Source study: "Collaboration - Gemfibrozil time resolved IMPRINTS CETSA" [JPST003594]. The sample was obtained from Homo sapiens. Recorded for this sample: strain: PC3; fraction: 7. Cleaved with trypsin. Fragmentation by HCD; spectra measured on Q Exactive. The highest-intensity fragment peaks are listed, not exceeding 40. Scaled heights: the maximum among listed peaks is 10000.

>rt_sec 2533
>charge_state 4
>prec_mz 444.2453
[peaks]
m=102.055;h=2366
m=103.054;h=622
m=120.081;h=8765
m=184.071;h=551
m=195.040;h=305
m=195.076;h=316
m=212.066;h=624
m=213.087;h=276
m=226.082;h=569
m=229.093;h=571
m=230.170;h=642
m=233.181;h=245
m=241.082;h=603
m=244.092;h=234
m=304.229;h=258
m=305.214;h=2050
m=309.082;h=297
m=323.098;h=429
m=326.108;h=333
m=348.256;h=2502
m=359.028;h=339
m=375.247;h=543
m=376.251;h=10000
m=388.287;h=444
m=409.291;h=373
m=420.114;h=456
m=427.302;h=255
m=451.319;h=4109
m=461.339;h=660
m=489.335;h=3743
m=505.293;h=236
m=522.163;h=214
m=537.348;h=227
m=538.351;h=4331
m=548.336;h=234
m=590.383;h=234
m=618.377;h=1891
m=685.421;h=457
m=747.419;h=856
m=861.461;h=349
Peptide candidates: {"[TMTpro]-AIEENNNFSK[TMTpro]": "75%", "[TMTpro]-ALEENNNFSK[TMTpro]": "20%"}
These differ only by I and L, which have the same mass.
Peak identities for the leading candidate: 376.25 [b1]; 120.08 [imm F]; 538.35 [y2]; 451.32 [y1]; 489.34 [b2]; 348.26 [a1]; 102.06 [imm E]; 305.21 [intact tag]; 618.38 [b3]; 747.42 [b4]; 461.34 [a2]; 229.09 [int NN]; 226.08 [int EN-H2O]; 685.42 [y3]; 861.46 [b5]; 244.09 [int EN]; 590.38 [a3]